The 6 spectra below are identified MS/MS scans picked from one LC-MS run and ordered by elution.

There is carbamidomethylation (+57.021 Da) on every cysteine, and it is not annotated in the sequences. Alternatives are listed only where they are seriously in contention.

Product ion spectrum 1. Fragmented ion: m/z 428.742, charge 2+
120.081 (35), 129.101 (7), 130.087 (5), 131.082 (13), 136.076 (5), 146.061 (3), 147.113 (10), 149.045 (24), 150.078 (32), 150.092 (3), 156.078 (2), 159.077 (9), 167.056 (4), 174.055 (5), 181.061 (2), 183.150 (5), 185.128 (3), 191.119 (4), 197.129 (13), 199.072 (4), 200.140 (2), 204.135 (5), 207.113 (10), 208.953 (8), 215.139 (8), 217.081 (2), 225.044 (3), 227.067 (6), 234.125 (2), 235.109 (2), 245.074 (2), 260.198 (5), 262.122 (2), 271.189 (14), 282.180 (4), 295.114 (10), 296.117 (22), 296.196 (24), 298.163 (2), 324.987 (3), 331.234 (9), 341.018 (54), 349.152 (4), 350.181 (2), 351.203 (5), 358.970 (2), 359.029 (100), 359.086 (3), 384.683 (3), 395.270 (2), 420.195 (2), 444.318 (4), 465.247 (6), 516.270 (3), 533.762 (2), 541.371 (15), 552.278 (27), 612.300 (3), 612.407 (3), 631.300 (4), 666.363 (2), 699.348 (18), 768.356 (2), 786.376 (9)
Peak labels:
129.101,y1-18
130.087,y1-17
147.113,y1
217.081,a2
227.067,b2-18
245.074,b2
260.198,y2
271.189,y5^2+
331.234,y3
444.318,y4
541.371,y5
612.407,y6
Peptide: EDAPIALK
Chance of being right: 0.90
Likely interfering peptide: ASFSNFGK (2+), giving b2 159.077, y2 204.135, y3 351.203, y4 465.247, y5 552.278, y6 699.348, y7 786.376

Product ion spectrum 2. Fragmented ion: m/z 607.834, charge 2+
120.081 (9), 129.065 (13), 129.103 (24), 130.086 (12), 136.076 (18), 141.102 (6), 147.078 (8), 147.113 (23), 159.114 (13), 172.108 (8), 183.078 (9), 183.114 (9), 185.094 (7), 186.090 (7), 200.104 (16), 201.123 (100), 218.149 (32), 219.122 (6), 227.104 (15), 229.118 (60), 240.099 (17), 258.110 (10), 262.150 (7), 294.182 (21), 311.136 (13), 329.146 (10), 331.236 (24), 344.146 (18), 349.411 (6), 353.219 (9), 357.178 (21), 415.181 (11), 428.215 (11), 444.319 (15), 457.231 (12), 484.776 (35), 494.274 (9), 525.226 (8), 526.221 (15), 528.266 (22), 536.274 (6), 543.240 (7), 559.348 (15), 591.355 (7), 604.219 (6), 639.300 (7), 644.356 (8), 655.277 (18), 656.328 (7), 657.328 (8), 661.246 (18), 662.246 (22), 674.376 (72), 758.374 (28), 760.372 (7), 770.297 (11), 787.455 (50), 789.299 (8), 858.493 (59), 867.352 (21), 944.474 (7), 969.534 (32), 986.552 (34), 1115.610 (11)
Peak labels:
129.103,y1-18
130.086,y1-17
147.113,y1
172.108,int. QA-28
200.104,int. QA
201.123,a2
218.149,y2
229.118,b2
240.099,int. EQ-18
258.110,int. EQ
311.136,int. EQA-18
329.146,int. EQA
331.236,y3
344.146,int. IDD
357.178,b3
415.181,int. AIDD
428.215,b4
444.319,y4
457.231,int. IDDI
484.776,y9-18^2+
559.348,y5
639.300,b6-17
656.328,b6
674.376,y6
787.455,y7
858.493,y8
969.534,y9-17
986.552,y9
1115.610,y10
Peptide: VEQAIDDIIAK
Chance of being right: 0.99

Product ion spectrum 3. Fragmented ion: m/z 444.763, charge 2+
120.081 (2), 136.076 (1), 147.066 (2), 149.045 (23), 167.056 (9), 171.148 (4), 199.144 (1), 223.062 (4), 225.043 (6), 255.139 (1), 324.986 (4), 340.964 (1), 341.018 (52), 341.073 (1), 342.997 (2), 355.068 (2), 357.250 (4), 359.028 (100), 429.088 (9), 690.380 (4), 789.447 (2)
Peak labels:
120.081,immonium F
171.148,a2
199.144,b2
357.250,y3
690.380,y6
789.447,y7
Peptide: VVDFAPLK
Chance of being right: 0.90

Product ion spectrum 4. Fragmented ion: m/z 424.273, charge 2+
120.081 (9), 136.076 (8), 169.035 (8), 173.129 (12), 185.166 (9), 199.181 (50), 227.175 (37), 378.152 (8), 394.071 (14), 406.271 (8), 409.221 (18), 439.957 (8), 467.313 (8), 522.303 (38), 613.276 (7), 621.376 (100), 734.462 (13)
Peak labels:
120.081,immonium F
199.181,a2
227.175,b2
409.221,y3
522.303,y4
621.376,y5
734.462,y6
Peptide: LLVLSFR
Chance of being right: 0.95

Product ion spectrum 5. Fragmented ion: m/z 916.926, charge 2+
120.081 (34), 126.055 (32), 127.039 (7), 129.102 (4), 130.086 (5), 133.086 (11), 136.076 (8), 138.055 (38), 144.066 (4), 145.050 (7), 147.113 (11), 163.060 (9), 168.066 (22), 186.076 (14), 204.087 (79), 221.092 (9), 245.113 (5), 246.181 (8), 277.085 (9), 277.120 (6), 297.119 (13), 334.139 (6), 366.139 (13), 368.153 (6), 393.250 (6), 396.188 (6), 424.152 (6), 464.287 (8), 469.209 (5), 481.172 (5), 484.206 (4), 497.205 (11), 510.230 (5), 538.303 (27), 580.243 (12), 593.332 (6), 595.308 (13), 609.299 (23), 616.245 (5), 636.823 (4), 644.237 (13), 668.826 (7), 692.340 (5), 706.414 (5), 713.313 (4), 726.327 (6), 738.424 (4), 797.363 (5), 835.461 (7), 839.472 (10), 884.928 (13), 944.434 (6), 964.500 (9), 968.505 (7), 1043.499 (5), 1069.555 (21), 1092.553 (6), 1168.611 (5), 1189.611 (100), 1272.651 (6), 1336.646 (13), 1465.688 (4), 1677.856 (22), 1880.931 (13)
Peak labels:
120.081,immonium F
129.102,y1-18
130.086,y1-17
136.076,immonium Y
147.113,y1
221.092,b2
246.181,y2
334.139,int. GFE
393.250,y3
424.152,int. FEM(+15.99)
464.287,y4
469.209,a4
481.172,int. GFEM(+15.99)
484.206,int. PQEE
497.205,b4
580.243,b5-64
593.332,y5
595.308,y10^2+
616.245,a5
636.823,y11-64^2+
644.237,b5
668.826,y11^2+
706.414,y6
726.327,int. PQEELE
835.461,y7
884.928,precursor-64^2+
964.500,y8
1092.553,y9
1189.611,y10
1272.651,y11-64
1336.646,y11
1465.688,y12
Peptide: YGFEM(+15.99)PQEELEAFVK
Chance of being right: 0.99

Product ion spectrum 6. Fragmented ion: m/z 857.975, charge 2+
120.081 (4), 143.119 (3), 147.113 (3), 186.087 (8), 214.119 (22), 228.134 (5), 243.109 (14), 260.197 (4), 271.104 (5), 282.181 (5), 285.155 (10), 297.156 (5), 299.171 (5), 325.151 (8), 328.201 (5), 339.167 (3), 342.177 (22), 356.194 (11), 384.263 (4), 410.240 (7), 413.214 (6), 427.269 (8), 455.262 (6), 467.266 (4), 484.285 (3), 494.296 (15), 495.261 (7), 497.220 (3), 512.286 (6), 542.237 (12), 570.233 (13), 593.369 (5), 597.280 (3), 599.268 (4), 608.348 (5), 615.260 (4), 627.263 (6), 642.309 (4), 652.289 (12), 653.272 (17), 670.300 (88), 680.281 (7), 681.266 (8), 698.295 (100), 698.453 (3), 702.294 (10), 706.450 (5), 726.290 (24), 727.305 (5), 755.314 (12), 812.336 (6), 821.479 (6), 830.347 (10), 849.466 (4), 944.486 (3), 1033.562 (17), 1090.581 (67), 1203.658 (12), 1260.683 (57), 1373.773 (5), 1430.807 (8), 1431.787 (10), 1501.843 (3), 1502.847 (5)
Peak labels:
120.081,immonium F
147.113,y1
214.119,b2
228.134,int. GIG
243.109,int. NAG
260.197,y2
285.155,b3
299.171,int. AGIG
325.151,b4-17
342.177,b4
356.194,int. NAGI
427.269,a5
455.262,b5
484.285,a6
494.296,y4
495.261,b6-17
512.286,b6
593.369,y5
608.348,b7-17
706.450,y6
821.479,y7
849.466,precursor-17^2+
1033.562,y9
1090.581,y10
1203.658,y11
1260.683,y12
1373.773,y13
1430.807,y14
1501.843,y15
1502.847,y15 iso1
Peptide: VNAGIGIGPDDLVSFIK
Chance of being right: 0.99

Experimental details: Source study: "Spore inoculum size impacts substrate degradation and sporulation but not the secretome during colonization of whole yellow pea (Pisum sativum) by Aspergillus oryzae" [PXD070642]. Species listed for the study: Lathyrus oleraceus and Aspergillus oryzae RIB40. The sample: material: aqueous extract of colonized pea; time: 7 days; medium: whole yellow pea (solid-state fermentation). Digest: trypsin. Instrument used: Orbitrap Exploris 480.